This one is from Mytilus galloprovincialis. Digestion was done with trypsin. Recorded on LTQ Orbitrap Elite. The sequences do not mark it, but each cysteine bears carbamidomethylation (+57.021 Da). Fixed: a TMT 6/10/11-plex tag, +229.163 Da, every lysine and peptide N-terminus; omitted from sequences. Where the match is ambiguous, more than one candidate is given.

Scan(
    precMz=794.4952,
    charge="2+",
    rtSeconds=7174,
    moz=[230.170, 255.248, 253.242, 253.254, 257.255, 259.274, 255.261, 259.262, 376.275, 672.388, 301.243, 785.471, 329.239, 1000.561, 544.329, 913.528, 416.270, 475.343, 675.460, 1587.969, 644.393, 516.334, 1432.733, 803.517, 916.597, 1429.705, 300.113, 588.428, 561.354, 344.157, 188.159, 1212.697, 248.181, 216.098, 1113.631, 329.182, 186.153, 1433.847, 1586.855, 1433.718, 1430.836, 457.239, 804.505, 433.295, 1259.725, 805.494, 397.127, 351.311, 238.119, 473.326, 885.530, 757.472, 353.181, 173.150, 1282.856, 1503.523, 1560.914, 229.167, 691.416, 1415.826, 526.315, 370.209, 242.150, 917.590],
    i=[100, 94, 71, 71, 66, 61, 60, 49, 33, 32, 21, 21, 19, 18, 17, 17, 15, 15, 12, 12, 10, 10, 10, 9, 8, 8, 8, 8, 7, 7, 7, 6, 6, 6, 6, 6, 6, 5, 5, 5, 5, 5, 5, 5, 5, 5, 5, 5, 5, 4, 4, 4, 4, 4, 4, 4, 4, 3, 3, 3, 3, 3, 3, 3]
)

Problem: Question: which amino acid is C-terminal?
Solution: K, lysine.

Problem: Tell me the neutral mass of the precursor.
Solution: By the relation M = (m/z − 1.00728) × 2, M is 1586.976 Da.

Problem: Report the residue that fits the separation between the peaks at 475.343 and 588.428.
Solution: That is a gap of 113.085, so it matches leucine or isoleucine (L/I) (residue mass 113.084).

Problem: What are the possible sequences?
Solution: VSQQLQSLVK
Certainty: 0.99

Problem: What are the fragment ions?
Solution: {"230.170": "cleaved tag", "301.243": "a1", "329.182": "internal-LQS", "329.239": "b1", "344.157": "internal-SQQ", "370.209": "internal-QQL", "376.275": "y1", "416.270": "b2", "457.239": "internal-SQQL", "475.343": "y2", "516.334": "a3", "526.315": "b3-H2O", "544.329": "b3", "588.428": "y3", "644.393": "a4", "672.388": "b4", "675.460": "y4", "757.472": "a5", "785.471": "b5", "803.517": "y5", "885.530": "a6", "913.528": "b6", "916.597": "y6", "1000.561": "b7"}

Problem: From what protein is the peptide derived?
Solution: Vitellogenin (MGAL_10B083961, A0A8B6F3S5), residues 1375 to 1384.

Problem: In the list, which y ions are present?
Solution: y1, y2, y3, y4, y5 and y6.

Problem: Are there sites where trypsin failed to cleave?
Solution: Missed sites: 0.